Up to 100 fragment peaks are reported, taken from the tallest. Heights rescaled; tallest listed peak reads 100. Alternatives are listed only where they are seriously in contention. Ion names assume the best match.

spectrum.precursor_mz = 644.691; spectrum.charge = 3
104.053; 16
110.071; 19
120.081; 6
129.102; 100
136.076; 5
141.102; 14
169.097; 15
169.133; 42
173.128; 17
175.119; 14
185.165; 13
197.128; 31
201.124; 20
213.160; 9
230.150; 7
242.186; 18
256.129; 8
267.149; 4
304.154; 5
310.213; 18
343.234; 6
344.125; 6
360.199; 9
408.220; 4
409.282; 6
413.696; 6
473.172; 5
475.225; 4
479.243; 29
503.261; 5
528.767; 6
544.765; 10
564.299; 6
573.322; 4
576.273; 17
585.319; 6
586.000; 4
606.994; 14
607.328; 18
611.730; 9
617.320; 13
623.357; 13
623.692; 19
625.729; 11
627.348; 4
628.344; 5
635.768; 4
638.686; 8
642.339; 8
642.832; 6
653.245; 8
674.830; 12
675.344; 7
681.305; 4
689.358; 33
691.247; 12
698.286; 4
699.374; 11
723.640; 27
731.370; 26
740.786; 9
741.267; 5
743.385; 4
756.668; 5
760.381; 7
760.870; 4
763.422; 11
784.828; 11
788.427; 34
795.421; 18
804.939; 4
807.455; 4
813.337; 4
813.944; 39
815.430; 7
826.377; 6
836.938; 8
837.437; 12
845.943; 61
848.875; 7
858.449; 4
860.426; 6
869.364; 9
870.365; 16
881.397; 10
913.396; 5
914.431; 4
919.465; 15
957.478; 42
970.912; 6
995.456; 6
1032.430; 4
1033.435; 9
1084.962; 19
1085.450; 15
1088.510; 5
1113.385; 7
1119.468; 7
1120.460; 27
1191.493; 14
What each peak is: 175.12 = y1 +R, 304.15 = y4(2+) +EM[Oxidation]R, 503.26 = y8(2+), 617.32 = y10(2+) +VE, 674.83 = y11(2+) +D, 731.37 = y12(2+) +L, 795.42 = y13(2+) +K, 845.94 = y14(2+) +T, 564.30 = y14(3+), 606.99 = y15(3+) +K, 242.19 = b2 +LK, 343.23 = b3 +T, 585.32 = y10-CH4SO(2+), 642.83 = y11-CH4SO(2+), 699.37 = y12-CH4SO(2+), 763.42 = y13-CH4SO(2+), 813.94 = y14-CH4SO(2+), 836.94 = y14-H2O(2+), 837.44 = y14-NH3(2+), 623.36 = precursor-CH4SO(3+), 638.69 = precursor-H2O(3+), 104.05 = Imm-M, 607.33 = y15(3+) isotope, 623.69 = precursor-CH4SO(3+) isotope
Assignment: LKTKLDVEGILDEM[Oxidation]RR - 0.99
Mods: oxidation on M14
Theoretical neutral mass: 1931.0510 Da
Bonds covered: 9 of 15
Residues the ladder does not order: V7-E8, G9-D12, E13-R15

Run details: The material is from Akkermansia muciniphila ATCC BAA-835. Sample details: strain: MucT (ATCC BAA-835); material: cells; medium: basal medium; treatment: vehicle control; time: 21 h. The proteins were cleaved with trypsin. MS/MS on Orbitrap Exploris 480, fragmentation by HCD.